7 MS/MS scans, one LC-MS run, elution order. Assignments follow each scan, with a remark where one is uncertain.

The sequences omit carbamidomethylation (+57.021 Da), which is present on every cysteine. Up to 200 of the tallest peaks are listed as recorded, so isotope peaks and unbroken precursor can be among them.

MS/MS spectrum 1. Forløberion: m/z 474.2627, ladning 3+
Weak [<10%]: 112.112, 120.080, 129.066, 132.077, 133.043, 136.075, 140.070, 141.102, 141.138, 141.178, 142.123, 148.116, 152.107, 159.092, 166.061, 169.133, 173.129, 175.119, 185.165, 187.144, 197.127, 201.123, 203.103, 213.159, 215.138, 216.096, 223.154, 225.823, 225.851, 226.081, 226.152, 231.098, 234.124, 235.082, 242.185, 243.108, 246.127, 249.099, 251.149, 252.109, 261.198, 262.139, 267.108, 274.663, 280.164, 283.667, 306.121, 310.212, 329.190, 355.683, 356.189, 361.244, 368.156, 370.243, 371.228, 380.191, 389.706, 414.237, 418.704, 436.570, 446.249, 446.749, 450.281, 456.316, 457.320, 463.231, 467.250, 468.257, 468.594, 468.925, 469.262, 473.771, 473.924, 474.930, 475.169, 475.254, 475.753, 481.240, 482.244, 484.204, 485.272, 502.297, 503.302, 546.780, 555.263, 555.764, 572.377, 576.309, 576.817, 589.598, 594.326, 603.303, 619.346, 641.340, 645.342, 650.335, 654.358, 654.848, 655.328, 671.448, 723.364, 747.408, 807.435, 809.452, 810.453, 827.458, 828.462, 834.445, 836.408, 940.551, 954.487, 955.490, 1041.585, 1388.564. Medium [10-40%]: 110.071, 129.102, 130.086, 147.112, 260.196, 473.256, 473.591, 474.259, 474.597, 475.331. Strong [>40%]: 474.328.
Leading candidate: IHETIET[-18.0106]INQLK
ID confidence: 85%
Alternatives: something unlisted 15%
Modifications: dehydration on T7
Chemical formula: C63H105N17O20
Monoisotopic mass: 1419.7722 Da
Error: -4.2 ppm
Fragment annotation:
147.112 → y1
260.196 → y2
502.297 → y4
827.458 → y7
414.237 → y7 2+
940.551 → y8
1041.585 → y9
654.358 → y11 2+
436.570 → y11 3+
251.149 → b2
380.191 → b3
481.240 → b4
594.326 → b5
723.364 → b6
129.102 → y1-H2O
130.086 → y1-NH3
242.185 → y2-H2O
370.243 → y3-H2O
371.228 → y3-NH3
485.272 → y4-NH3
809.452 → y7-H2O
645.342 → y11-H2O 2+
463.231 → b4-H2O
576.309 → b5-H2O
223.154 → a2
468.257 → precursor-H2O 3+
474.259 → precursor 3+
356.189 → int(INQ)
368.156 → int(HET)
110.071 → imm H
148.116 → y1 M+1
261.198 → y2 M+1
468.594 → precursor-H2O 3+ M+1
468.925 → precursor-H2O 3+ M+2
469.262 → precursor-H2O 3+ M+3
474.597 → precursor 3+ M+1
474.930 → precursor 3+ M+2
482.244 → b4 M+1
503.302 → y4 M+1
810.453 → y7-H2O M+1
828.462 → y7 M+1

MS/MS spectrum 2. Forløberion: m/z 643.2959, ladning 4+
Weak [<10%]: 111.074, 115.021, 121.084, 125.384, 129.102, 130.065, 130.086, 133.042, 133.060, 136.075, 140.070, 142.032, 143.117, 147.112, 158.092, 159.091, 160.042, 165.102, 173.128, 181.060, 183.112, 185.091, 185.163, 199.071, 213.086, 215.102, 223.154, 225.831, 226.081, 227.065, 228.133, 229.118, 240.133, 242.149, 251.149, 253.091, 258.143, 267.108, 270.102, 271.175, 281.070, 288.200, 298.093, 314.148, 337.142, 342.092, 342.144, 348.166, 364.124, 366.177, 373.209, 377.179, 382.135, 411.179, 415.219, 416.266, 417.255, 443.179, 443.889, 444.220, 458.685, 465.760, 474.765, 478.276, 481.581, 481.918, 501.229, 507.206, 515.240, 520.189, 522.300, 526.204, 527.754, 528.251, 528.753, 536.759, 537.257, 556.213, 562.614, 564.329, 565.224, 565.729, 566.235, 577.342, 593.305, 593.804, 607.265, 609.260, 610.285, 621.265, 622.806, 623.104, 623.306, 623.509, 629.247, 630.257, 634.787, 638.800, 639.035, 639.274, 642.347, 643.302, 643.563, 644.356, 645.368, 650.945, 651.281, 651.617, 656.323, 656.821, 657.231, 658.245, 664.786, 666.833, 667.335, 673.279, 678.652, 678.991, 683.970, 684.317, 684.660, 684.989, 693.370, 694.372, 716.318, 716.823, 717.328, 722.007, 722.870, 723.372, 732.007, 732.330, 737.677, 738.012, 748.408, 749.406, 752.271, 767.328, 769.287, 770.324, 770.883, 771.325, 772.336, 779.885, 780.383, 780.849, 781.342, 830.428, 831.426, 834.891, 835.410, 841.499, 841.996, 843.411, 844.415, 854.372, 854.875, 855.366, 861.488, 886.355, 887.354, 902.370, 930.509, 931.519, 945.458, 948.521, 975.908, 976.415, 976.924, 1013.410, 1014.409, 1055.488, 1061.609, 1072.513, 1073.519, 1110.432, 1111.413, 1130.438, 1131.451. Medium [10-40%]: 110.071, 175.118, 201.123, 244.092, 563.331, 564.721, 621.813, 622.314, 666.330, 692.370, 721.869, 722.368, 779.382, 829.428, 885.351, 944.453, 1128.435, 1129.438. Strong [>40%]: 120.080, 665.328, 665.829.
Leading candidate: [-18.0106]-ETFCHLDQDISGLQDHEFQIR
ID confidence: 70%
Alternatives: something unlisted 30%
Fragment annotation:
175.118 → y1
288.200 → y2
563.331 → y4
692.370 → y5
829.428 → y6
415.219 → y6 2+
944.453 → y7
1072.513 → y8
536.759 → y8 2+
593.305 → y9 2+
621.813 → y10 2+
665.328 → y11 2+
443.889 → y11 3+
721.869 → y12 2+
481.581 → y12 3+
779.382 → y13 2+
843.411 → y14 2+
562.614 → y14 3+
737.677 → y18 3+
213.086 → b2
770.324 → b6
885.351 → b7
443.179 → b7 2+
1013.410 → b8
507.206 → b8 2+
1128.435 → b9
564.721 → b9 2+
621.265 → b10 2+
664.786 → b11 2+
158.092 → y1-NH3
271.175 → y2-NH3
1055.488 → y8-NH3
527.754 → y8-H2O 2+
528.251 → y8-NH3 2+
656.323 → y11-H2O 2+
656.821 → y11-NH3 2+
834.891 → y14-NH3 2+
342.144 → b3-H2O
1110.432 → b9-H2O
1111.413 → b9-NH3
556.213 → b9-NH3 2+
185.091 → a2
639.035 → precursor-NH3 4+
173.128 → int(IS-CO)
183.112 → int(IS-H2O)
201.123 → int(IS)
223.154 → int(HL-CO)
229.118 → int(LD)
240.133 → int(ISG-H2O)
242.149 → int(LQ)
244.092 → int(DQ)
251.149 → int(HL)
253.091 → int(DH)
258.143 → int(ISG)
267.108 → int(HE)
270.102 → int(CH-CO)
298.093 → int(CH)
364.124 → int(DHE-H2O)
366.177 → int(HLD)
382.135 → int(DHE)
411.179 → int(CHL)
526.204 → int(CHLD)
110.071 → imm H
120.080 → imm F
133.042 → imm C(cam)
111.074 → imm H M+1
121.084 → imm F M+1
444.220 → y11 3+ M+1
481.918 → y12 3+ M+1
528.753 → y8-NH3 2+ M+1
537.257 → y8 2+ M+1
565.224 → b9 2+ M+1
565.729 → b9 2+ M+2
566.235 → b9 2+ M+3
593.804 → y9 2+ M+1
622.314 → y10 2+ M+1
665.829 → y11 2+ M+1
666.330 → y11 2+ M+2
666.833 → y11 2+ M+3
693.370 → y5 M+1
694.372 → y5 M+2
722.368 → y12 2+ M+1
722.870 → y12 2+ M+2
723.372 → y12 2+ M+3
738.012 → y18 3+ M+1
771.325 → b6 M+1
779.885 → y13 2+ M+1
780.383 → y13 2+ M+2
830.428 → y6 M+1
831.426 → y6 M+2
886.355 → b7 M+1
887.354 → b7 M+2
945.458 → y7 M+1
1014.409 → b8 M+1
1073.519 → y8 M+1
1129.438 → b9 M+1
1130.438 → b9 M+2
1131.451 → b9 M+3

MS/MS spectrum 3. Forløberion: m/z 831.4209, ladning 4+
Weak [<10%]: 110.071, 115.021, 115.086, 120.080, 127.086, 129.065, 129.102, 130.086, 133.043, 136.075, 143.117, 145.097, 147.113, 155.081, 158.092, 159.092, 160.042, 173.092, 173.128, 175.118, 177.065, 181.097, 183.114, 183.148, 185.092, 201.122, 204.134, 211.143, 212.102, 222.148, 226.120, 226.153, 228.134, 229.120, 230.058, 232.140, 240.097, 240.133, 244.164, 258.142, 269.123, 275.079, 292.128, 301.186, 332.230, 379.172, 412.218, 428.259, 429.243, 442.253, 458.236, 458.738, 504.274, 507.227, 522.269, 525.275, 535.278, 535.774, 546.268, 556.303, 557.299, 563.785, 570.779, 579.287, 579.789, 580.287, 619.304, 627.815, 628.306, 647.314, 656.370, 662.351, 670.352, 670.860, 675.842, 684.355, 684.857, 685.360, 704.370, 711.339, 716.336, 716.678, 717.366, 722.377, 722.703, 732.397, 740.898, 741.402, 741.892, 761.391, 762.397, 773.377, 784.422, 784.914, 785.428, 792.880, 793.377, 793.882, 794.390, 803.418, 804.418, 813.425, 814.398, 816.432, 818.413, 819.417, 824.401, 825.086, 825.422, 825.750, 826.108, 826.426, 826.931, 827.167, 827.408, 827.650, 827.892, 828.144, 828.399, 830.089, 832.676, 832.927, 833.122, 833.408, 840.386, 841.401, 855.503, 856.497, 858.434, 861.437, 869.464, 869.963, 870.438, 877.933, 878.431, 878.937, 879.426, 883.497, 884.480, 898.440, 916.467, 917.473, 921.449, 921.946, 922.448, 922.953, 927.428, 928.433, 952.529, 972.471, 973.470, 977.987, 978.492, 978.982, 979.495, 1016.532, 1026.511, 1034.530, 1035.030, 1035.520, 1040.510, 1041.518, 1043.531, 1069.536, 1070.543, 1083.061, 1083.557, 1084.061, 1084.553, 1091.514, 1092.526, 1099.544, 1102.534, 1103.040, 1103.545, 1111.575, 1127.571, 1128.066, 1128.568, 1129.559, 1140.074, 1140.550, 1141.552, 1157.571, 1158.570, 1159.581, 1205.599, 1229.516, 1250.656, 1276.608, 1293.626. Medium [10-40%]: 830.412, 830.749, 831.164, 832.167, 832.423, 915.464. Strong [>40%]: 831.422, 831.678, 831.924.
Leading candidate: unidentified

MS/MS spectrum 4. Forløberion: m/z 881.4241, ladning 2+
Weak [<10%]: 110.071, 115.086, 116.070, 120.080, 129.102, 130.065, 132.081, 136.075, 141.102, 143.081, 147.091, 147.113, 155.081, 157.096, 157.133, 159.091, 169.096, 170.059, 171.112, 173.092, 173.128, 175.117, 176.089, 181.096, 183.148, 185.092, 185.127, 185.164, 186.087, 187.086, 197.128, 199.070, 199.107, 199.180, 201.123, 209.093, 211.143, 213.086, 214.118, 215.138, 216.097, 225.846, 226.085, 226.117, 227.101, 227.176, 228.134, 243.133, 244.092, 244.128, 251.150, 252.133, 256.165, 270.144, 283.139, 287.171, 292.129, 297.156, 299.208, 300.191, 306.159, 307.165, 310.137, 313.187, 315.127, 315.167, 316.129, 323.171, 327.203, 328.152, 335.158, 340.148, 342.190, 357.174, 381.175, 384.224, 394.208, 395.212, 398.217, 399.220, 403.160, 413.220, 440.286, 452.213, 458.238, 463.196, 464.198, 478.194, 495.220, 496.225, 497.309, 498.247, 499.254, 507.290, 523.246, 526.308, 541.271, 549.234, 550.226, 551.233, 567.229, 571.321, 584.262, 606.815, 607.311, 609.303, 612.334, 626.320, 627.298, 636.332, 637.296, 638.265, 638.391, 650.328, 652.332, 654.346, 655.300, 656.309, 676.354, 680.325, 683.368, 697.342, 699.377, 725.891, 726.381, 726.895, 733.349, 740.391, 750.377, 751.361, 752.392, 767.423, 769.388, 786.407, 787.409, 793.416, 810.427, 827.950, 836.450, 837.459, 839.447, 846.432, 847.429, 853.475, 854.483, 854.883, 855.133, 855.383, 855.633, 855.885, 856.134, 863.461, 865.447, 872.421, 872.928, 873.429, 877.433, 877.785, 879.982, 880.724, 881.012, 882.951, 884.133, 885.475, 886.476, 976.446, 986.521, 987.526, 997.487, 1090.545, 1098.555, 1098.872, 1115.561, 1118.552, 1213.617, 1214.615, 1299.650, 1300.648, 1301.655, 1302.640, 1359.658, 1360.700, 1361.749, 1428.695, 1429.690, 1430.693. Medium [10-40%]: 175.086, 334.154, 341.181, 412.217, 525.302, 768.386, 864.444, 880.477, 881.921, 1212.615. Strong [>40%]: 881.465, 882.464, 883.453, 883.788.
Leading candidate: FWESPETVSQLD[-18.0106]SVR
ID confidence: 50%
Alternatives: FWESPETVSQLDS[-18.0106]VR 35%; FWESPETVS[-18.0106]QLDSVR 5%; something unlisted 10%
Same sequence; the site is what is uncertain.
Fragment annotation (best match):
175.117 → y1
458.238 → y4
571.321 → y5
699.377 → y6
786.407 → y7
885.475 → y8
986.521 → y9
1115.561 → y10
1212.615 → y11
606.815 → y11 2+
1299.650 → y12
650.328 → y12 2+
1428.695 → y13
334.154 → b2
463.196 → b3
550.226 → b4
976.446 → b8
306.159 → a2
872.421 → precursor-H2O 2+
297.156 → int(VSQ-H2O)
315.167 → int(VSQ)
403.160 → int(WES)
120.080 → imm F
159.091 → imm W
307.165 → a2 M+1
335.158 → b2 M+1
464.198 → b3 M+1
551.233 → b4 M+1
787.409 → y7 M+1
872.928 → precursor-H2O 2+ M+1
873.429 → precursor-H2O 2+ M+2
886.476 → y8 M+1
987.526 → y9 M+1
1213.617 → y11 M+1
1214.615 → y11 M+2
1300.648 → y12 M+1
1301.655 → y12 M+2
1429.690 → y13 M+1
1430.693 → y13 M+2

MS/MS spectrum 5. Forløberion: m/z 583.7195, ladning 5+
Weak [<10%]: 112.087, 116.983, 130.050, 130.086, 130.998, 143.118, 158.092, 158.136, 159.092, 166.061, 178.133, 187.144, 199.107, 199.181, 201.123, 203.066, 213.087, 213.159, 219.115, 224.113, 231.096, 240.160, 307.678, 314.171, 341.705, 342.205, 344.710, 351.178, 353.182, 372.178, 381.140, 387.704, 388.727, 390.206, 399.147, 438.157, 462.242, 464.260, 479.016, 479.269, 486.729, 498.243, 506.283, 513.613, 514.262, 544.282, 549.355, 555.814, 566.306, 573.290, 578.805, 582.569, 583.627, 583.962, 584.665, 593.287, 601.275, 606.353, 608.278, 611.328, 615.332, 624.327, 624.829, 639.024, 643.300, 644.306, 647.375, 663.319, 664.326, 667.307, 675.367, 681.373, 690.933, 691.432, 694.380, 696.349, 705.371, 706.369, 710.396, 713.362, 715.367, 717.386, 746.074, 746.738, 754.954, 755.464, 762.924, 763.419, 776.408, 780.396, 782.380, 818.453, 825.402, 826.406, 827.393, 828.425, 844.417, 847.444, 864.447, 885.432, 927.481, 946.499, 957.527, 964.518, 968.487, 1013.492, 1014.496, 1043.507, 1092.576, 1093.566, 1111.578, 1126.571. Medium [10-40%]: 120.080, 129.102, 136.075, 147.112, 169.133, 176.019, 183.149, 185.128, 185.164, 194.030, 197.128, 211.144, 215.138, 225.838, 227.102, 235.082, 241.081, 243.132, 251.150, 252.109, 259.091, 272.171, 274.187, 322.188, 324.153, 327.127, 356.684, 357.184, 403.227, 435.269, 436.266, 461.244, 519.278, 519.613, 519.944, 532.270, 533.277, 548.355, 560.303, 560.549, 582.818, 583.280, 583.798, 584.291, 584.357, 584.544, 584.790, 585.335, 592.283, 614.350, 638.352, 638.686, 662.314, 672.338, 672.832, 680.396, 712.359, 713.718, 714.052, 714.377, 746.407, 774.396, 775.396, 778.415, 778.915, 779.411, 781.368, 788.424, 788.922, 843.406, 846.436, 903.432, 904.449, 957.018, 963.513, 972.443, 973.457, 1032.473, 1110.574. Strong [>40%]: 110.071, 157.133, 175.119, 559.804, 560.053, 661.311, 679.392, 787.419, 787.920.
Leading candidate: LHALLMPPEPIIINHVISVDPN[-17.0265]DQKK
ID confidence: 25%
Alternatives: LHALLMPPEPIIINHVISVDPNDQ[-17.0265]KK 10%; something unlisted 65%
Same sequence; the site is what is uncertain.
Fragment annotation (best match):
147.112 → y1
712.359 → y6
356.684 → y6 2+
827.393 → y7
1013.492 → y9
1126.571 → y10
957.018 → y17 2+
638.352 → y17 3+
681.373 → y18 3+
713.718 → y19 3+
746.074 → y20 3+
251.150 → b2
322.188 → b3
435.269 → b4
548.355 → b5
679.392 → b6
388.727 → b7 2+
129.102 → y1-H2O
130.086 → y1-NH3
498.243 → y9-H2O 2+
110.071 → imm H
357.184 → y6 2+ M+1
549.355 → b5 M+1
638.686 → y17 3+ M+1
639.024 → y17 3+ M+2
680.396 → b6 M+1
713.362 → y6 M+1
714.052 → y19 3+ M+1
746.407 → y20 3+ M+1
746.738 → y20 3+ M+2
957.527 → y17 2+ M+1
1014.496 → y9 M+1

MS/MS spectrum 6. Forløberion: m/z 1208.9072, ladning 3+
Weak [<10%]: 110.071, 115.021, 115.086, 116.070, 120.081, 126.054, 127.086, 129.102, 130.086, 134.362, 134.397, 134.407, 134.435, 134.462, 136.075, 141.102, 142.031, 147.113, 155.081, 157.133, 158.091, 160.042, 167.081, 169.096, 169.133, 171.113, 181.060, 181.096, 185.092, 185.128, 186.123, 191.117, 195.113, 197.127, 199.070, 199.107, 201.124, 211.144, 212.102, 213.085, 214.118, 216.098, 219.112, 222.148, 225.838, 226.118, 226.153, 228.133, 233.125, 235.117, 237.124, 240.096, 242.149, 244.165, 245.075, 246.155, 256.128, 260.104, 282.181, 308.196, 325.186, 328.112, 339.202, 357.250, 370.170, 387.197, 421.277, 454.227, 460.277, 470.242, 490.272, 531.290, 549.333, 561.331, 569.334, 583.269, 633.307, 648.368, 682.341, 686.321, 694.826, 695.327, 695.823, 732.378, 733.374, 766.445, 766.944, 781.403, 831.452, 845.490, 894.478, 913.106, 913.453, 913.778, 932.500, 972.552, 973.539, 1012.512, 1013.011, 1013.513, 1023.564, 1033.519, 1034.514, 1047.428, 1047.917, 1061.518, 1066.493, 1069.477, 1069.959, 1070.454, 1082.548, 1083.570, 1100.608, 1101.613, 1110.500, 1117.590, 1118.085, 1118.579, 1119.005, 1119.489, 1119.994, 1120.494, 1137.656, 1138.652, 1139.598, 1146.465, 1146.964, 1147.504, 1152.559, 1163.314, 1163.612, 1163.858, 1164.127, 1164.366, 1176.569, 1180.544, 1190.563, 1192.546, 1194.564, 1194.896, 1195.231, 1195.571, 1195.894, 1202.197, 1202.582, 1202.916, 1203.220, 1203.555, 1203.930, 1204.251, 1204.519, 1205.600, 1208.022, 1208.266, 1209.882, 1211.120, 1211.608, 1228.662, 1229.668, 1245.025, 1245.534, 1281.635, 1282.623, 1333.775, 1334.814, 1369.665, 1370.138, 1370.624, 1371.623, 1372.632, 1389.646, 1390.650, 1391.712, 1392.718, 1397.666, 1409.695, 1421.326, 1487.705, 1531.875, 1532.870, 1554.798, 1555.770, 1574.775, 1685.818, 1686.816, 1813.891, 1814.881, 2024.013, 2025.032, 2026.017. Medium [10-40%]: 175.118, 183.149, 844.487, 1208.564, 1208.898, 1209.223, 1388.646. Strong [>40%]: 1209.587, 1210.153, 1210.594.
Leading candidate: SQK[+43.0058]EEDEQEDLTKDMEDPTPVPNIEEVVLPK
ID confidence: 40%
Alternatives: something unlisted 60%
Fragment annotation:
147.113 → y1
244.165 → y2
357.250 → y3
1137.656 → y10
569.334 → y10 2+
1333.775 → y12
1531.875 → y14
766.445 → y14 2+
216.098 → b2
387.197 → b3
1146.465 → b9
1047.428 → b17 2+
129.102 → y1-H2O
130.086 → y1-NH3
226.153 → y2-H2O
1023.564 → y9-NH3
1117.590 → y20-NH3 2+
199.070 → b2-NH3
370.170 → b3-NH3
1203.220 → precursor-NH3 3+
766.944 → y14 2+ M+1
1118.085 → y20-NH3 2+ M+1
1118.579 → y20-NH3 2+ M+2
1138.652 → y10 M+1
1203.555 → precursor-NH3 3+ M+1
1532.870 → y14 M+1

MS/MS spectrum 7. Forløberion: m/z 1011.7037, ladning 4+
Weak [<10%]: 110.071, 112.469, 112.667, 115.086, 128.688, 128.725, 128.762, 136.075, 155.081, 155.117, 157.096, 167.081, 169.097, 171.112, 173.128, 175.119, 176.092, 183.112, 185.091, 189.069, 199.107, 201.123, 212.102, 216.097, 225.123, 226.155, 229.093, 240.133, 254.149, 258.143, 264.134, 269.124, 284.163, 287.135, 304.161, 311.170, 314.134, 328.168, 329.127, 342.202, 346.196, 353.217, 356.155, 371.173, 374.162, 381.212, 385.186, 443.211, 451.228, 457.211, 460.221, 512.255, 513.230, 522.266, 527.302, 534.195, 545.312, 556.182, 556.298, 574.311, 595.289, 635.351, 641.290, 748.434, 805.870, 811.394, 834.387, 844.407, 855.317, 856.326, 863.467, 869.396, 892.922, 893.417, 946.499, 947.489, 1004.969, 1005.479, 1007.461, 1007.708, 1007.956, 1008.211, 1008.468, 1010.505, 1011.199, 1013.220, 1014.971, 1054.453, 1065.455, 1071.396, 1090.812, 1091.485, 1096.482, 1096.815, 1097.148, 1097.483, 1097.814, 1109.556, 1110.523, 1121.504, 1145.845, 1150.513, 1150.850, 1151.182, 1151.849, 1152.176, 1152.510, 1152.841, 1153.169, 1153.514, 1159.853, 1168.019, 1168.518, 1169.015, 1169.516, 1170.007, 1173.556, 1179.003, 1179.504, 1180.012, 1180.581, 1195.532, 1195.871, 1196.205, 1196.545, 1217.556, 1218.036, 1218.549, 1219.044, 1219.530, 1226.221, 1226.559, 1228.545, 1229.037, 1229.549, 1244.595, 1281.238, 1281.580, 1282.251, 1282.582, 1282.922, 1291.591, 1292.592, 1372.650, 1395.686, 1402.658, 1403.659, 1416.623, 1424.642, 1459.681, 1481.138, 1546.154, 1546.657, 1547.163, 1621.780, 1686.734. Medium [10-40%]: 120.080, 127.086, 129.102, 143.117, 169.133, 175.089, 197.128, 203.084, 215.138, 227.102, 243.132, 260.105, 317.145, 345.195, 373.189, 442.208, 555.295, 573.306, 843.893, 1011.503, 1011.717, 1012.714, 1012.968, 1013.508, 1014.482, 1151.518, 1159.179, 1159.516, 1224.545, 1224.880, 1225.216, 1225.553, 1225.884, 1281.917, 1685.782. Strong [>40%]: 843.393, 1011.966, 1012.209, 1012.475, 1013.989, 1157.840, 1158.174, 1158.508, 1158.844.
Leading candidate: AMGISIPSPVMENNFVDLTEDTEEPKKTDVAECGPGGS plus a sodium ion in place of a proton (+21.982 Da), site not determined
ID confidence: 40%
Alternatives: something unlisted 60%
Fragment annotation:
317.145 → y4
374.162 → y5
534.195 → y6
855.317 → y9
1071.396 → y11
1424.642 → y14
1179.003 → y22 2+
1228.545 → y23 2+
1546.154 → y28 2+
1096.482 → y30 3+
1157.840 → y32 3+
1195.532 → y33 3+
1224.545 → y34 3+
1281.238 → y36 3+
203.084 → b2
260.105 → b3
373.189 → b4
460.221 → b5
573.306 → b6
356.155 → y5-H2O
1219.530 → y23-H2O 2+
442.208 → b5-H2O
555.295 → b6-H2O
175.089 → a2
345.195 → a4
545.312 → a6
1007.461 → precursor-NH3 4+
212.102 → int(GPG)
240.133 → int(GIS-H2O)
258.143 → int(GIS)
269.124 → int(GPGG)
328.168 → int(PVM)
381.212 → int(PSPV)
457.211 → int(PVME)
512.255 → int(PSPVM)
641.290 → int(PSPVME)
120.080 → imm F
176.092 → a2 M+1
346.196 → a4 M+1
443.211 → b5-H2O M+1
556.298 → b6-H2O M+1
574.311 → b6 M+1
856.326 → y9 M+1
1007.708 → precursor-NH3 4+ M+1
1007.956 → precursor-NH3 4+ M+2
1008.211 → precursor-NH3 4+ M+3
1096.815 → y30 3+ M+1
1097.148 → y30 3+ M+2
1097.483 → y30 3+ M+3
1158.174 → y32 3+ M+1
1158.508 → y32 3+ M+2
1158.844 → y32 3+ M+3
1179.504 → y22 2+ M+1
1180.012 → y22 2+ M+2
1195.871 → y33 3+ M+1
1196.205 → y33 3+ M+2
1196.545 → y33 3+ M+3
1224.880 → y34 3+ M+1
1225.216 → y34 3+ M+2
1225.553 → y34 3+ M+3
1229.037 → y23 2+ M+1
1229.549 → y23 2+ M+2
1281.580 → y36 3+ M+1
1281.917 → y36 3+ M+2
1282.251 → y36 3+ M+3
1546.657 → y28 2+ M+1
1547.163 → y28 2+ M+2

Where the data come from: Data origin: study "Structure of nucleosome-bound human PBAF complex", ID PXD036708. The sample was sourced from Homo sapiens. The sample: strain: Expi293F; material: purified recombinant PBAF complex bound to acetylated nucleosome; treatment: DSS cross-linking with ADP-BeF3. The peptides come from proteins digested with trypsin. Instrument = Q Exactive; fragmentation = HCD.